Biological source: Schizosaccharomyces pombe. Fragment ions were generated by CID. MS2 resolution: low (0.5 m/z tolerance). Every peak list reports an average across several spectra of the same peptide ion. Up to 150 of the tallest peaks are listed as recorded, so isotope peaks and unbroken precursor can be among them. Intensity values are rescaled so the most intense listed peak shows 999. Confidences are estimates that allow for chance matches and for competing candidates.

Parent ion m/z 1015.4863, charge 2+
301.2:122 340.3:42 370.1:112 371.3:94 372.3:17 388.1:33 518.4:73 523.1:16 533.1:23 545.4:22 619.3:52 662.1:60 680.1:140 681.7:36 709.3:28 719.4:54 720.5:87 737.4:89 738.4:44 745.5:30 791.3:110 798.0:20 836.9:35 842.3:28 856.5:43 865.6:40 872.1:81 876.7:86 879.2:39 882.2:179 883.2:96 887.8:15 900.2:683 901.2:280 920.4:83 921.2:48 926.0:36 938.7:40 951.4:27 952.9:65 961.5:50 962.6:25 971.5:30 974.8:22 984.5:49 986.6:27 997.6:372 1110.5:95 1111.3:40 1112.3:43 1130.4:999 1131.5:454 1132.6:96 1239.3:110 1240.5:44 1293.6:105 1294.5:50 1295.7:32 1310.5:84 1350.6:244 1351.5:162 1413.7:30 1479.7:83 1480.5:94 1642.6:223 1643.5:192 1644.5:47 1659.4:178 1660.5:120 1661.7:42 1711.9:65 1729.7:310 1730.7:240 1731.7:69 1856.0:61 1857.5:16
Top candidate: YHSYEGYPIEATTFPVR (0.99)
Elemental formula: C95H132N22O28
Calculated monoisotopic mass: 2028.9581 Da
Backbone bonds with an ion: 13 of 16
From protein: Putative purine nucleoside phosphorylase (SPAC1805.16c, Q9UTG1)
Species: Schizosaccharomyces pombe
Interpreted peaks: 301.2 b2, 370.1 b3-H2O, 388.1 b3, 518.4 y4, 523.1 a4, 533.1 b4-H2O, 619.3 y5, 662.1 b5-H2O, 680.1 b5, 709.3 a6, 720.5 y6, 737.4 b6, 738.4 b6 isotope, 791.3 y7, 872.1 a7, 882.2 b7-H2O, 883.2 b7-H2O isotope, 900.2 b7, 901.2 b7 isotope, 920.4 y8, 997.6 b8, 1110.5 b9, 1111.3 b9 isotope, 1130.4 y10, 1131.5 y10 isotope, 1239.3 b10, 1240.5 b10 isotope, 1293.6 y11, 1294.5 y11 isotope, 1310.5 b11, 1350.6 y12, 1351.5 y12 isotope, 1479.7 y13, 1480.5 y13 isotope, 1642.6 y14, 1643.5 y14 isotope, 1659.4 b14, 1660.5 b14 isotope, 1729.7 y15, 1730.7 y15 isotope